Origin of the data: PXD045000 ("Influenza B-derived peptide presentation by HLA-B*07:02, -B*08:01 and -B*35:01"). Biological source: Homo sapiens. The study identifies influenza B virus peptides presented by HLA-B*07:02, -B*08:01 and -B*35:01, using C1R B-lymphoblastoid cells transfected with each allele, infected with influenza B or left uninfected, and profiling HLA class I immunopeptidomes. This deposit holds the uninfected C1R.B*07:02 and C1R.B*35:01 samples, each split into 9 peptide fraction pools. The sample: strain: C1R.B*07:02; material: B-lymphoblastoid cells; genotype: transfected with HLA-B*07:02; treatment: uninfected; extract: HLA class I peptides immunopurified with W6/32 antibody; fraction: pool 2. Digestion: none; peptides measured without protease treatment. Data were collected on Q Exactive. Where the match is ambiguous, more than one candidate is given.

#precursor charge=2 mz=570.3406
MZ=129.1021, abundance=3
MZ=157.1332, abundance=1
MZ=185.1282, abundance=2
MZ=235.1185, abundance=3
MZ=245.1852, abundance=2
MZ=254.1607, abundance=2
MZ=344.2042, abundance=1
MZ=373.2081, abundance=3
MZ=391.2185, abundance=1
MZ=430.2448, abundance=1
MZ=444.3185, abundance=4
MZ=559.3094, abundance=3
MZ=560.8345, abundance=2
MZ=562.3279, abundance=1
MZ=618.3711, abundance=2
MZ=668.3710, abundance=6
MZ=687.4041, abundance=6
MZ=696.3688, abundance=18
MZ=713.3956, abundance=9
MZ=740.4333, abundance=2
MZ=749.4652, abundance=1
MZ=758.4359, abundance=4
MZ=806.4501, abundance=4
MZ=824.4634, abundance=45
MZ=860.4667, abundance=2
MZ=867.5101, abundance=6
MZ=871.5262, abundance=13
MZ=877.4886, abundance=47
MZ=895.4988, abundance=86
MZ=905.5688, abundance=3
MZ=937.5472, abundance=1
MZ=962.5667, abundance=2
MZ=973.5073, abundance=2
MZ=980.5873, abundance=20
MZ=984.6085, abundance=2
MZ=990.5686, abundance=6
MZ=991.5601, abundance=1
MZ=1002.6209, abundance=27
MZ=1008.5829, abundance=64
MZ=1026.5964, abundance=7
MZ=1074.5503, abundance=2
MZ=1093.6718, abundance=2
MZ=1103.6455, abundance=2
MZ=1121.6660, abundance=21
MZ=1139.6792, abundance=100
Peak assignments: 245.1852: y2+, 444.3185: y4+, 749.4652: y7+, 905.5688: y8+, 1002.6209: y9+, 235.1185: b2+, 391.2185: b3+, 559.3094: b5+, 696.3688: b6+, 824.4634: b7+, 895.4988: b8+, 1008.5829: b9+, 373.2081: b3-H2O+, 806.4501: b7-H2O+, 877.4886: b8-H2O+, 990.5686: b9-H2O+, 991.5601: b9-NH3+, 668.3710: a6+, 867.5101: a8+, 980.5873: a9+, 1139.6792: parent+, 157.1332: int. AI-CO, 185.1282: int. AI, 254.1607: int. PR, 618.3711: int. PAHKAI, 687.4041: int. PRPAHK
Call: HPRPAHKAIL, near certain
Calculated mass: 1138.6723 Da
Backbone bonds with an ion: 8 of 9
Observed mass: 1138.667 Da
Order not fixed by the main ion series: P4-A5